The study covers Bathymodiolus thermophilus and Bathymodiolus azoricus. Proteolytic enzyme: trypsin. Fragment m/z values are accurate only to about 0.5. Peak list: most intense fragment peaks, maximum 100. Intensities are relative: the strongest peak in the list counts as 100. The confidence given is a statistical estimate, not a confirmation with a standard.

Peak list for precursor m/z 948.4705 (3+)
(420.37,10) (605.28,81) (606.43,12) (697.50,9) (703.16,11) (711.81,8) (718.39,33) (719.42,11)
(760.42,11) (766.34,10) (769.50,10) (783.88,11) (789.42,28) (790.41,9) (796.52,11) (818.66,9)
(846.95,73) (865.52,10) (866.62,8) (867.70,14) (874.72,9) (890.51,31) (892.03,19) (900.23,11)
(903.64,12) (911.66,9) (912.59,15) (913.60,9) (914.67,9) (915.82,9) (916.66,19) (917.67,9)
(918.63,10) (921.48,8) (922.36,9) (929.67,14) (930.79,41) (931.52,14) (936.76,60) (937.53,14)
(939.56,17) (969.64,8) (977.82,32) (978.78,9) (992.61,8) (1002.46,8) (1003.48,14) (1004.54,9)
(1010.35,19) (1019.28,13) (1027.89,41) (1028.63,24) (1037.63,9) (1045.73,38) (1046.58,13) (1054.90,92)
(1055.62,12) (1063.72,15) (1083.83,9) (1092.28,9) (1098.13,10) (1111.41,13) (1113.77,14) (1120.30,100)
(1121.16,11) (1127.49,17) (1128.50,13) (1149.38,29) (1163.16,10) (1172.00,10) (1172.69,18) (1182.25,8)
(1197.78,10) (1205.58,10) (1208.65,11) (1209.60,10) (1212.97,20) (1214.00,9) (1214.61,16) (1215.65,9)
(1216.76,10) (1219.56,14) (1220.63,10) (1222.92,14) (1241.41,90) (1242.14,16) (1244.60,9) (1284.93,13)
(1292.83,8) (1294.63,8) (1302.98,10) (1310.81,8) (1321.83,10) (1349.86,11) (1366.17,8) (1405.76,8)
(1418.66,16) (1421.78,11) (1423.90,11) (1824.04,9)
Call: QATVTGTTWVYTLTDSDITALGQGSEK
Assignment confidence: very high
Other candidates: none found
Modifications: none; Calculated mass: 2842.3872 Da; Precursor mass error: +0.9 ppm; Explained intensity: 39%; Bond coverage: 15 of 26; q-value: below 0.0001
Fragment matches: 420.37 [y4]; 605.28 [y6]; 718.39 [y7]; 789.42 [y8]; 890.51 [y9]; 1003.48 [y10]; 1205.58 [y12]; 1421.78 [y14]; 818.66 [y16^2]; 900.23 [y17^2]; 1172.00 [y22^2]; 1222.92 [y23^2]; 760.42 [b8]; 1045.73 [b10]; 1208.65 [b11]; 977.82 [b18^2]; 1027.89 [b19^2]; 1063.72 [b20^2]; 1120.30 [b21^2]; 1241.41 [b24^2]; 1284.93 [b25^2]; 1405.76 [b13-NH3]; 606.43 [y6 M+1]; 719.42 [y7 M+1]; 790.41 [y8 M+1]; 1004.54 [y10 M+1]; 1046.58 [b10 M+1]; 1209.60 [b11 M+1]